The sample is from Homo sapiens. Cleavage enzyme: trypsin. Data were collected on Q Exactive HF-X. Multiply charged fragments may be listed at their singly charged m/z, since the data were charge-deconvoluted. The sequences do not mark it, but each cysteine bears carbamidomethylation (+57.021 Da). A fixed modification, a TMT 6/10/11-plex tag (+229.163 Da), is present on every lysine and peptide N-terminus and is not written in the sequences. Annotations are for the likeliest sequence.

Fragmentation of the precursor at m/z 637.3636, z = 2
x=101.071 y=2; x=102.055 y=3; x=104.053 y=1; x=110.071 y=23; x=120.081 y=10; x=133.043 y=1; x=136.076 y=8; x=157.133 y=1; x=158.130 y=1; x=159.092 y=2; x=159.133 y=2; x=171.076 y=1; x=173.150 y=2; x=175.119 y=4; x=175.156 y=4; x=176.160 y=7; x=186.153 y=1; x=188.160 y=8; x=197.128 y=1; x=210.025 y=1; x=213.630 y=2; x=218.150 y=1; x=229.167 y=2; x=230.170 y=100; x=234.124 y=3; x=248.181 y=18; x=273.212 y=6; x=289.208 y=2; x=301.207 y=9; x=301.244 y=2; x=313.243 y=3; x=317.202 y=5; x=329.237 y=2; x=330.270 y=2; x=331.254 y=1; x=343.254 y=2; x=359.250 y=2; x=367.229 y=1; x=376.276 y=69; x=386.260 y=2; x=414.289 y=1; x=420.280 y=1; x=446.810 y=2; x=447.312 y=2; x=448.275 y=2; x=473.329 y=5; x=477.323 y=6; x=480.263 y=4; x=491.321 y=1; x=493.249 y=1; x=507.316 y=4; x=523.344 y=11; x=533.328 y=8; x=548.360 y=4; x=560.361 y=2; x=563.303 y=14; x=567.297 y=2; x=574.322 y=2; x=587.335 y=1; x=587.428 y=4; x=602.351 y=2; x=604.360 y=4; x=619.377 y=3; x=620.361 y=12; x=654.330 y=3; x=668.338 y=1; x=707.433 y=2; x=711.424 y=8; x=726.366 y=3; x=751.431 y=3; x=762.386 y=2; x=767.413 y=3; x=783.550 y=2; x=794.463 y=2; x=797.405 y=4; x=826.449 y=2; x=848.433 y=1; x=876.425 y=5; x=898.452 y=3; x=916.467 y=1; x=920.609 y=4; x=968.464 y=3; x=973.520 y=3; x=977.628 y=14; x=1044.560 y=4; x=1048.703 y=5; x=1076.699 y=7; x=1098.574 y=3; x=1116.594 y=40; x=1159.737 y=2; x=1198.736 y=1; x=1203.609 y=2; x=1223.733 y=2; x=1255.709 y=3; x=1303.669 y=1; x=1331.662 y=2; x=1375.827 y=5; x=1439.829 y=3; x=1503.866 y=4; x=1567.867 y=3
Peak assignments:
230.170,whole tag
376.276,y1
136.076,immonium Y
317.202,b1
480.263,b2
507.316,y2
654.330,b4
767.413,b5
898.452,b6
289.208,a1
567.297,b3
794.463,y5
359.250,y1-NH3
707.433,y4
104.053,immonium M
Candidates:
1. SYSSLMK (0.98)
Mods: only the fixed ones
Theoretical neutral mass: 1272.7154 Da
Mass error: -2.1 ppm
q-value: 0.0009
Protein match: Coiled-coil domain-containing protein 25 (CCDC25, Q86WR0)
Taxon: Homo sapiens
Neutral mass: 1272.713 Da
Residues whose order the peaks leave open: none